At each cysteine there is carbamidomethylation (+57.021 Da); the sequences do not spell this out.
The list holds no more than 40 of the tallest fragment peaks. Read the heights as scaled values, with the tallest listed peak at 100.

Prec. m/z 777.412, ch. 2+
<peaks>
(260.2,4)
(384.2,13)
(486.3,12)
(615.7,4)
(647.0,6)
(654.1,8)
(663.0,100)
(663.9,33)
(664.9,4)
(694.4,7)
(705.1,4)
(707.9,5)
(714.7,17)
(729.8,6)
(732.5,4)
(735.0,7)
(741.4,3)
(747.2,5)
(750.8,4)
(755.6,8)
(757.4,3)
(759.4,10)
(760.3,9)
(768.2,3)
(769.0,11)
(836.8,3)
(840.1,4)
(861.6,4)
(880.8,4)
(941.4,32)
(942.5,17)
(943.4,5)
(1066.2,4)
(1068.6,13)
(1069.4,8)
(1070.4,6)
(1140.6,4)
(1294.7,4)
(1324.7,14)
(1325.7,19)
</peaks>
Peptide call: TQPSAKPSAAEPELK (prob. 0.99)
Modifications: none
Elemental formula: C67H112N18O24
Calculated mass: 1552.8097 Da
Matched intensity: 47%
Source protein: Small ribosomal subunit protein uS9c (CHLRE_02g106750v5, A0A2K3E2Q3)
Organism: Chlamydomonas reinhardtii
Measured neutral mass: 1552.809 Da
Order not fixed by the main ion series: T1-Q2, P3-S4, A5-K6, P7-S8, A9-E11, P12-E13, L14-K15
Assignments: 663.0: y13++; 941.4: y9; 942.5: y9 isotope; 1324.7: y13; 1068.6: b11; 486.3: y4; 1140.6: y11; 1294.7: b13; 260.2: y2; 757.4: y7

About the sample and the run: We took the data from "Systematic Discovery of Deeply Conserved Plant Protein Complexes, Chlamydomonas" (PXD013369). Taxon: Chlamydomonas reinhardtii. Experimental condition: run type: fraction series; strain: UTEX 2337 (cell wall-less); material: whole cells; extract: nuclear extract (CelLytic PN kit); method: size exclusion fractionation (BioSep-SEC-s4000), Orbitrap Fusion; fraction: 14. The proteins had been digested by trypsin. MS2 resolution: low (0.5 m/z tolerance).